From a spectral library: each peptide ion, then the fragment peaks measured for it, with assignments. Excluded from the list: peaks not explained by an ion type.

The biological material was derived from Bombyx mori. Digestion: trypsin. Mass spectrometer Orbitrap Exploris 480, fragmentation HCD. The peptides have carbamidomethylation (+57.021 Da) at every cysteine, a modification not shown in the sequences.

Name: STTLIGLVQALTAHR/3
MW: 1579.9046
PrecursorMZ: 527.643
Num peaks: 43
161.092 38 a2
171.077 24 b2-H2O
171.113 16 int(IG)
175.120 26 y1
187.145 52 int(TL-CO)
189.088 33 b2
197.129 6 int(TL-H2O)
199.181 20 int(LI-CO)
215.140 31 int(TL)
227.176 11 int(LI)
228.135 16 int(VQ)
242.636 4 y4²⁺
270.182 10 int(GLV)
272.125 60 b3-H2O
284.198 31 int(LIG)
290.137 11 b3
299.175 6 y5²⁺
312.178 14 y2
341.220 3 int(LVQ)
357.212 4 int(ALTA)
383.216 21 y3
383.269 6 int(IGLV)
385.210 14 b4-H2O
389.720 24 y7-H2O²⁺
390.213 17 y7-NH3²⁺
397.280 3 int(LIGL)
398.723 9 y7²⁺
403.219 8 b4
448.261 13 y8²⁺
484.263 58 y4
533.316 18 y10²⁺
589.854 16 y11²⁺
597.347 56 y5
668.387 87 y6
778.441 7 y7-H2O
779.415 17 y7-NH3
796.443 100 y7
878.492 4 y8-NH3
895.513 47 y8
1008.596 9 y9
1048.600 5 y10-NH3
1065.621 45 y10
1178.708 11 y11
Reliability: 99%